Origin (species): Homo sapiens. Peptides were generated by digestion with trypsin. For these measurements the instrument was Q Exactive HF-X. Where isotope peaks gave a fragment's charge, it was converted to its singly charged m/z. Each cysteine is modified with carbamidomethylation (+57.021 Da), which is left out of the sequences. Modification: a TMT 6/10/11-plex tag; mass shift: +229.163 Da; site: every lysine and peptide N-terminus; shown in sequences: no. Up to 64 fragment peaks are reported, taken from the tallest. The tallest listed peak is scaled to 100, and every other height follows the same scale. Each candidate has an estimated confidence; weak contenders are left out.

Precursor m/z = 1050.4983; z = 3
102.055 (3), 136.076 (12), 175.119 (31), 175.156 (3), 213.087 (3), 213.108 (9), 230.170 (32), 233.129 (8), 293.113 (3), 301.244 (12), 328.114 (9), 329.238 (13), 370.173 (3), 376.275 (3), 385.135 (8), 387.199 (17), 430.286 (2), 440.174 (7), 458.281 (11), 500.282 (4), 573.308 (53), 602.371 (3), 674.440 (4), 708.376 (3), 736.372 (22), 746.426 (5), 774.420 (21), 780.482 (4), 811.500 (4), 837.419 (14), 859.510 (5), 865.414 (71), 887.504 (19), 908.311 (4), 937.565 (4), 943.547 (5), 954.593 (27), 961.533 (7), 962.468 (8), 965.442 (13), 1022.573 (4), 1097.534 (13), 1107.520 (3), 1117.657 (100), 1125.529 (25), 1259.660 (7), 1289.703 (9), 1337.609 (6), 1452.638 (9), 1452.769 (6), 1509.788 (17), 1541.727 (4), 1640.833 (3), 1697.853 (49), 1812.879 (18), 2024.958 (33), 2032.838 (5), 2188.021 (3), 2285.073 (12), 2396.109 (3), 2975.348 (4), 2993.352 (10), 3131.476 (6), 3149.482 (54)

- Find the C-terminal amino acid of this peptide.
  Residue: arginine (R).

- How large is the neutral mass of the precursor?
  A neutral mass of 3148.473 Da follows from (m/z − 1.00728) × 3.

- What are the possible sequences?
  VEDYEPYPDDGMGYGDYPKLPDR (high)

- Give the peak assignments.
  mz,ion
1117.657,y7
865.414,b5
3149.482,prec
573.308,b3
1697.853,y13
2024.958,y16
230.170,tag ion
175.119,y1
954.593,y6
1125.529,b7
736.372,b4
1812.879,y14
1509.788,y11
387.199,y3
837.419,a5
1097.534,a7
329.238,b1
136.076,imm. Y
2285.073,y18
301.244,a1
458.281,b2
328.114,PDD internal
1289.703,y9
1452.638,b10
385.135,PDDG internal
962.468,b6
1337.609,b9
1452.769,y10
2032.838,b16
2975.348,b22
500.282,y4
937.565,y6-NH3
780.482,PKLPD internal
102.055,imm. E
213.087,PD internal
2188.021,y17
708.376,a4
370.173,y3-NH3
293.113,YE internal
1107.520,b7-H2O
1640.833,y12
2396.109,y19-H2O
430.286,a2

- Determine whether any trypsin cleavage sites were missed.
  The count is 1, after K19.

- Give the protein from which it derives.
  NADH dehydrogenase [ubiquinone] 1 beta subcomplex subunit 8, mitochondrial (NDUFB8, O95169), residues 59 to 81.

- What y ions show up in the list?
  y1, y3, y4, y6, y7, y9, y10, y11, y12, y13, y14, y16, y17 and y18.

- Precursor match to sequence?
  The computed m/z is 1050.4987; the error is therefore -0.3 ppm.